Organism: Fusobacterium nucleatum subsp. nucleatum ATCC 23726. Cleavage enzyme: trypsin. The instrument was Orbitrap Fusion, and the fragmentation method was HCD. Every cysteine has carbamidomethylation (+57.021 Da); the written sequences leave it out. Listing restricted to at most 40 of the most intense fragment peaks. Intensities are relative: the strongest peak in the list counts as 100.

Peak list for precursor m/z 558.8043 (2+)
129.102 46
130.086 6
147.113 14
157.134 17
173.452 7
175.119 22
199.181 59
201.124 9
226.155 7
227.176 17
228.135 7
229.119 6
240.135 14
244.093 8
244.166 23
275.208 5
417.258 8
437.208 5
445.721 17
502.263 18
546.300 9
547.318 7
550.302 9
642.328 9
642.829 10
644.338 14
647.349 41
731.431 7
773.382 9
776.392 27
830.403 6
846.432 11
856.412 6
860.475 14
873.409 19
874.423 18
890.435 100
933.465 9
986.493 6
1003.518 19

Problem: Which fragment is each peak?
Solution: 175.119 = y_1 +R, 417.258 = y_3 +NK, 546.300 = y_4 +E, 647.349 = y_5 +T, 776.392 = y_6 +E, 890.435 = y_7 +N, 445.721 = y_7 2+, 1003.518 = y_8 +L, 502.263 = y_8 2+, 227.176 = b_2 +IL, 873.409 = y_7-NH3, 437.208 = y_7-NH3 2+, 986.493 = y_8-NH3, 199.181 = a_2, 228.135 = LN internal, 244.093 = NE internal

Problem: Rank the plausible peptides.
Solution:
#1 ILNETENKR, 99%

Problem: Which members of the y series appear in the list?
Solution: y1, y3, y4, y5, y6, y7 and y8.

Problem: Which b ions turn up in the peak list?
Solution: b2.

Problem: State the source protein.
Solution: Probable D-serine dehydratase (dsdA, Q8RFX6), residues 371 to 379.

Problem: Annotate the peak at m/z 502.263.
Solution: mz=502.263; ion=y_8 2+; description=the last 8 residues (LNETENKR), charge 2+